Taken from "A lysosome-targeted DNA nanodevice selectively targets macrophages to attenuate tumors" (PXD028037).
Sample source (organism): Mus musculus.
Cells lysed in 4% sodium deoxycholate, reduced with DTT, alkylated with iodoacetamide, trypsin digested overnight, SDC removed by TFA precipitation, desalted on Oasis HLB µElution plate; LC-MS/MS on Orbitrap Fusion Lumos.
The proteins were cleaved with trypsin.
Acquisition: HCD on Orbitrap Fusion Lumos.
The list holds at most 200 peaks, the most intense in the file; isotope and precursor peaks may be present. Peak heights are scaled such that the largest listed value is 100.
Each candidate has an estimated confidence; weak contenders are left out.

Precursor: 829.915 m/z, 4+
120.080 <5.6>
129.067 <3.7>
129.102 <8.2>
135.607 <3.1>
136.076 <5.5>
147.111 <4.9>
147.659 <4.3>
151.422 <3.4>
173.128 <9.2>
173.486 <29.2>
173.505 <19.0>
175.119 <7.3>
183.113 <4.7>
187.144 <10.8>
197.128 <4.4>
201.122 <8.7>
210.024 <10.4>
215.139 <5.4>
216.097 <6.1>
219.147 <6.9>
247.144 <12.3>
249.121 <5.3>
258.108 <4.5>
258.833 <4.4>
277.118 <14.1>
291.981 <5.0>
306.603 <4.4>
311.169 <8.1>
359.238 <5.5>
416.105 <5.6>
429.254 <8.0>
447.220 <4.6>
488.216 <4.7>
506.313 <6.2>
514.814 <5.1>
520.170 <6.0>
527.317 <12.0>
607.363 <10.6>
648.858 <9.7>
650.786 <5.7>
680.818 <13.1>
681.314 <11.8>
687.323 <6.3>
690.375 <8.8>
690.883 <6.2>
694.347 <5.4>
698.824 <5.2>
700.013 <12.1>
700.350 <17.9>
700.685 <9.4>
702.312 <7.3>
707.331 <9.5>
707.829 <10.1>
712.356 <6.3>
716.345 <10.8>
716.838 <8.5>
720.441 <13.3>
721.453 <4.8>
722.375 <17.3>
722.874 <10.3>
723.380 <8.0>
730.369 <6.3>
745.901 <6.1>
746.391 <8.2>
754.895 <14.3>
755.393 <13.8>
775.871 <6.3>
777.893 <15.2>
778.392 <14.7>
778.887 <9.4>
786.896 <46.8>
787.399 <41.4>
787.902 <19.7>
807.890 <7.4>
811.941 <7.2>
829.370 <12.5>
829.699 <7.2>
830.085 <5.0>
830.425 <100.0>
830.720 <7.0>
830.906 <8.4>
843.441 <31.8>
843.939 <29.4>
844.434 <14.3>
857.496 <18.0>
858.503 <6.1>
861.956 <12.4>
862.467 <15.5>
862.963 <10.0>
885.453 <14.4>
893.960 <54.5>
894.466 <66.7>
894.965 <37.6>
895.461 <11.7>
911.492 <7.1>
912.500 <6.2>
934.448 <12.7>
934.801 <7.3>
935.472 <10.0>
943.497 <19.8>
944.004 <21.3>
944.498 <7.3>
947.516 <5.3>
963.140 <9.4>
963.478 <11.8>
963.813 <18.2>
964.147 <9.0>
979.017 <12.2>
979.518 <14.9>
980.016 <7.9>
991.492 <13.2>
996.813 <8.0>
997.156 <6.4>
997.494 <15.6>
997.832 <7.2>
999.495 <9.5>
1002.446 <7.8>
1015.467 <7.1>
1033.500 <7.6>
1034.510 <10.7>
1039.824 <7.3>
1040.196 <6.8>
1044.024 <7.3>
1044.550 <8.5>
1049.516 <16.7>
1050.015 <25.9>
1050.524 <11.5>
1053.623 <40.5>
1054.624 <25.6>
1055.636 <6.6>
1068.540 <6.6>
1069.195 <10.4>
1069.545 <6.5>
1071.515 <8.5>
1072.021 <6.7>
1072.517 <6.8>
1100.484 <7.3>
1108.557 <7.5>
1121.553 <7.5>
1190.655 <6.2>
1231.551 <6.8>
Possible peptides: {"LSQTSNVDKEEEAVTIEM(+15.99)NEPVHLTFALR": 0.99}
Modifications: oxidation on M18; Theoretical neutral mass: 3315.6293 Da; Explained intensity: 59%; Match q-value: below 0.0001; Protein's organism: Mus musculus; Neutral mass: 3315.631 Da; Order not fixed by the main ion series: S5-V7, D8-E12, N19-E20, P21-V22, A27-L28
Annotation: [(894.466, "y15^2 13C"), (893.960, "y15^2"), (786.896, "y13^2"), (787.399, "y13^2 13C"), (1053.623, "y9"), (894.965, "y15^2 13C2"), (843.441, "y14^2"), (843.939, "y14^2 13C"), (1054.624, "y9 13C"), (944.004, "y16^2 13C"), (943.497, "y16^2"), (787.902, "y13^2 13C2"), (963.813, "y25^3 13C2"), (857.496, "y7"), (722.375, "y12^2"), (997.494, "y26^3 13C2"), (777.893, "y13-H2O^2"), (979.518, "y17^2 13C"), (778.392, "y13-H2O^2 13C"), (885.453, "y15-NH3^2"), (754.895, "y13-CH4SO^2"), (844.434, "y14^2 13C2"), (755.393, "y13-CH4SO^2 13C"), (720.441, "y6"), (680.818, "b12^2"), (979.017, "y17^2"), (527.317, "y9^2"), (681.314, "b12^2 13C"), (963.478, "y25^3 13C"), (895.461, "y15^2 13C3"), (187.144, "internal TI-CO"), (716.345, "b13^2"), (607.363, "y5"), (722.874, "y12^2 13C"), (707.829, "b13-NH3^2"), (648.858, "y11^2"), (707.331, "b13-H2O^2"), (963.140, "y25^3"), (778.887, "y13-H2O^2 13C2"), (173.128, "a2"), (964.147, "y25^3 13C3"), (690.375, "y12-CH4SO^2"), (201.122, "b2"), (311.169, "b3-H2O"), (723.380, "y12^2 13C2"), (429.254, "y7^2"), (996.813, "y26^3"), (980.016, "y17^2 13C2"), (1002.446, "b18-NH3^2"), (807.890, "b15-NH3^2"), (944.498, "y16^2 13C2"), (175.119, "y1"), (997.832, "y26^3 13C3"), (911.492, "y16-CH4SO^2"), (1068.540, "y28^3"), (1055.636, "y9 13C2"), (997.156, "y26^3 13C"), (730.369, "b7"), (712.356, "b7-H2O"), (506.313, "y4"), (690.883, "y12-CH4SO^2 13C"), (216.097, "internal SQ"), (858.503, "y7 13C"), (520.170, "internal EM(+15.99)NE"), (120.080, "imm F"), (359.238, "y3"), (215.139, "internal TI"), (249.121, "internal TF"), (183.113, "b2-H2O"), (197.128, "internal PV")]